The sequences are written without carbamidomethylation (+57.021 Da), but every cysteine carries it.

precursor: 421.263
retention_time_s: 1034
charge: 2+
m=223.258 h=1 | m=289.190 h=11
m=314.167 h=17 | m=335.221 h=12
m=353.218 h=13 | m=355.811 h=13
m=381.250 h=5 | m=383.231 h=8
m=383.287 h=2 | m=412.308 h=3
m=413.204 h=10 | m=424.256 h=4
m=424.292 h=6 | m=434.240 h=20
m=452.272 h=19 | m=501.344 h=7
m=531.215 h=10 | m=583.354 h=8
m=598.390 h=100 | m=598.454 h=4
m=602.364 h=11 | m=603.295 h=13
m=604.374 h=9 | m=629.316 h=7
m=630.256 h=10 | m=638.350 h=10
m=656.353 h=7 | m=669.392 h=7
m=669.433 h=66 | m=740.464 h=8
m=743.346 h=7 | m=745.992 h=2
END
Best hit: TAAPVLAAK - 99%
Chemical formula: C38H68N10O11
Backbone bonds with an ion: 5 of 8
Protein: Uncharacterized protein (CHLRE_12g509750v5, A8IKI9)
Location: 25-33
Residues the ladder does not order: V5-L6, A7-K9
Fragment ions: y3 = 289.19 | y5 = 501.34 | y6 = 598.39 | y7 = 669.43 | y7^2+ = 335.22 | y8 = 740.46 | internal-APVL = 381.25

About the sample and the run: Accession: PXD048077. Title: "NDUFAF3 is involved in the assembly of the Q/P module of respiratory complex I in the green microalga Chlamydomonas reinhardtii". In terms of species, the sample is from Chlamydomonas reinhardtii. Experimental condition: material: purified mitochondria; extract: immunoprecipitation eluate. Proteins were proteolysed with trypsin. Data acquired on Q Exactive.